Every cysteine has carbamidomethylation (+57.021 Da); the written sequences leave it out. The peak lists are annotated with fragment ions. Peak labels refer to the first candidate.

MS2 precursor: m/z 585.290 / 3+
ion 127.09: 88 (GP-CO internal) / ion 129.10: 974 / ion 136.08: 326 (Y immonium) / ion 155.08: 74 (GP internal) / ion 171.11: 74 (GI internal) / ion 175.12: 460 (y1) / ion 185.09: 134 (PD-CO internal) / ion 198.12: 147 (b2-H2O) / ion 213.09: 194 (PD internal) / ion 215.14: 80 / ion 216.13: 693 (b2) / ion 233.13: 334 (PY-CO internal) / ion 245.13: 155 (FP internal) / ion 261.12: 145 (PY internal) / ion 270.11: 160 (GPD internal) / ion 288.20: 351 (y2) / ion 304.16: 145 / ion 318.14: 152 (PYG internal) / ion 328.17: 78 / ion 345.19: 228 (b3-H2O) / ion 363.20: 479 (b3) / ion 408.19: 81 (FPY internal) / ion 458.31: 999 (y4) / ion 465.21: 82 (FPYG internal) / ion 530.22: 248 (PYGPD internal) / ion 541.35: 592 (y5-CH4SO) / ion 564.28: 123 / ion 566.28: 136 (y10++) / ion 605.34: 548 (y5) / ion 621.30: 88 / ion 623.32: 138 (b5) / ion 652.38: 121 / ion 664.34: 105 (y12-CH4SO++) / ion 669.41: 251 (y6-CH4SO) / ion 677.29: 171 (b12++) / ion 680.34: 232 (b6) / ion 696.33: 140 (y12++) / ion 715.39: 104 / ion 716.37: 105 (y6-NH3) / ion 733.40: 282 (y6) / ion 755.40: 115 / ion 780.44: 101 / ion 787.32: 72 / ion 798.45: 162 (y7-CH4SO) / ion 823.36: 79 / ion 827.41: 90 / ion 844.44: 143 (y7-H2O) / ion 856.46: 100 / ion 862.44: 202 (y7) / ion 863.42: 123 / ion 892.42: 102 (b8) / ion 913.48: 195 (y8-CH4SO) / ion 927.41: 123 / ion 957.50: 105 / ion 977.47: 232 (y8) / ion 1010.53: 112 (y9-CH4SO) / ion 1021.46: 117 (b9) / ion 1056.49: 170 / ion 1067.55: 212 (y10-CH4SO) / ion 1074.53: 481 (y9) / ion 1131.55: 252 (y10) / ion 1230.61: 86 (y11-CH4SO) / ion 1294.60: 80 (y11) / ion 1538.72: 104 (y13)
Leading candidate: SKFPYGPDEQM(ox)GIIR (prob. 99%)
Mods: oxidation on M11; Chemical formula: C78H120N20O24S; Theoretical neutral mass: 1752.8505 Da; Explained intensity: 79%; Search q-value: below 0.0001; From protein: Multicopper oxidase (SMACR_03042, A0A8S8ZTW7); Species: Sordaria macrospora; Termini: one end was not made by the enzyme

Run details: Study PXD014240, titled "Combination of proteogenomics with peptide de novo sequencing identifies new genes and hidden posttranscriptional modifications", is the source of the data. The material is from Sordaria macrospora. Sample conditions: strain: R19027 (wild type); genotype: wild type; genome: PRJNA391581; material: mycelium; time: 7 days; medium: BMM liquid medium; method: trypsin digestion, pH 8. The peptides result from digestion with trypsin.